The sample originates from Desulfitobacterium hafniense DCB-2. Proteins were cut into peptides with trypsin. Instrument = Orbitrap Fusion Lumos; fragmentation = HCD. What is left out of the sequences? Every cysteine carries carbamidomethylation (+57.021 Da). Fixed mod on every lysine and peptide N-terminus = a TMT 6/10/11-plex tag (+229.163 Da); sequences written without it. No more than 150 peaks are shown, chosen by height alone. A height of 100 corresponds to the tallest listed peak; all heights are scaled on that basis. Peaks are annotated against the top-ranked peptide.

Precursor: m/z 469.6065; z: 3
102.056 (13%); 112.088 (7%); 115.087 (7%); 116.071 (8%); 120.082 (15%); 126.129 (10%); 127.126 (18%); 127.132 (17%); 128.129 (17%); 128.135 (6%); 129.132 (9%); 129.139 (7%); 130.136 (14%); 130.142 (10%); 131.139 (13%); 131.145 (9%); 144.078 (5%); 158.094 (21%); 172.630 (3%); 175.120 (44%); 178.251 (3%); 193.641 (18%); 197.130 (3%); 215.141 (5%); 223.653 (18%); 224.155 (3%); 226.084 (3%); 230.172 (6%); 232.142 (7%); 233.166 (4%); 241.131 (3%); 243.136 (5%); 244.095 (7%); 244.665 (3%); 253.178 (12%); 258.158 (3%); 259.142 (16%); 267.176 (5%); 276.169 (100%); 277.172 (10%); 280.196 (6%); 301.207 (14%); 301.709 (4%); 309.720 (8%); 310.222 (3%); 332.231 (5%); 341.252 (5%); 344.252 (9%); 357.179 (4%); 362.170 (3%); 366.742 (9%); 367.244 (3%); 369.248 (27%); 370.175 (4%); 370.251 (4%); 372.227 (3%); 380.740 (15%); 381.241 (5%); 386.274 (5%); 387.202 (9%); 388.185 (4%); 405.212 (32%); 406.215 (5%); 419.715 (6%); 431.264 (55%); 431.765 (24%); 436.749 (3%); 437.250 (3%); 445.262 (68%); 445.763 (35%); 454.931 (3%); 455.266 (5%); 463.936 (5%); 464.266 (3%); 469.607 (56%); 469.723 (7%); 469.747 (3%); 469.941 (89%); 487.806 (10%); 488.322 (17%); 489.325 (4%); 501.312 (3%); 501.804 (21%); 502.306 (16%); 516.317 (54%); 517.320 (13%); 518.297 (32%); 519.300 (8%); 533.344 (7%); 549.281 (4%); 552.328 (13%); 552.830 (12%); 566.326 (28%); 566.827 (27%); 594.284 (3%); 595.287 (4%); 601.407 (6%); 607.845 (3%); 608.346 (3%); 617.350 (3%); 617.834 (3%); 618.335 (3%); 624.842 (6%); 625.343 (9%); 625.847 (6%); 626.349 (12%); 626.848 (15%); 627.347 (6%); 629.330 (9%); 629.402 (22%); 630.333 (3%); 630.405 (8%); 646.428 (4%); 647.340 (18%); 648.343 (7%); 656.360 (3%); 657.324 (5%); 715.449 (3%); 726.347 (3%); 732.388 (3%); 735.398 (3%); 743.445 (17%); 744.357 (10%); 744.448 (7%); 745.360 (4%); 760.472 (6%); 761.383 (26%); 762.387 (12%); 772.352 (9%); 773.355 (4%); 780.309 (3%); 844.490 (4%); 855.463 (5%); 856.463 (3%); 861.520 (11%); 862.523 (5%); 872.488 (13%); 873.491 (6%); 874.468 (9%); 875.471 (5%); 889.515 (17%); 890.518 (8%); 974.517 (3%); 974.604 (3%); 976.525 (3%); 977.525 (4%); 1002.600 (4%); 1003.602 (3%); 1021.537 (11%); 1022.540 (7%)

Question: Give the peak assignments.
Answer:
y1 +R	175.120
y2 +T	276.169
y3 +E	405.212
y4 +L	518.297
y5 +E	647.340
y6 +N	761.383
y7 +I	874.468
y8 +F	1021.537
b1 +R	386.274
b1(2+)	193.641
b2 +F	533.344
b2(2+)	267.176
b3 +I	646.428
b4 +N	760.472
b4(2+)	380.740
b5 +E	889.515
b5(2+)	445.262
b6 +L	1002.600
b6(2+)	501.804
b7(2+) +E	566.326
y1-17	158.094
y2-18	258.158
y2-17	259.142
y3-18	387.202
y3-17	388.185
y5-18	629.330
y6-17	744.357
b2-17	516.317
b3-17	629.402
b4-17	743.445
b4-17(2+)	372.227
b5-17	872.488
b5-17(2+)	436.749
b8-18(2+)	607.845
a5	861.520
a6	974.604
precursor-17(3+)	463.936
precursor(3+)	469.607
EL-28 internal	215.141
NE-18 internal	226.084
EL internal	243.136
NE internal	244.095
INE internal	357.179
immonium E	102.056
immonium R-17	112.088
immonium F	120.082
cleaved tag	230.172
reporter	126.129
reporter	127.126
reporter	127.132
reporter	128.129
reporter	128.135
reporter	129.132
reporter	129.139
reporter	130.136
reporter	130.142
reporter	131.139
reporter	131.145
y2 M+1	277.172
b4(2+) M+1	381.241
y3 M+1	406.215
b5-17(2+) M+1	437.250
b5(2+) M+1	445.763
precursor-17(3+) M+1	464.266
precursor(3+) M+1	469.941
b6(2+) M+1	502.306
b2-17 M+1	517.320
y4 M+1	519.300
b7(2+) M+1	566.827
b8-18(2+) M+1	608.346
y5-18 M+1	630.333
b3-17 M+1	630.405
y5 M+1	648.343
b4-17 M+1	744.448
y6-17 M+1	745.360
y6 M+1	762.387
a5 M+1	862.523
b5-17 M+1	873.491
y7 M+1	875.471
b5 M+1	890.518
b6 M+1	1003.602
y8 M+1	1022.540

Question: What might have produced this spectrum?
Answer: RFINELETR (0.99)

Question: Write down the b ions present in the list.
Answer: b1, b2, b3, b4, b5, b6 and b7.

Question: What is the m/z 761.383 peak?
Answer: m/z 761.383 represents y6, namely the last 6 residues (NELETR), charge 1+.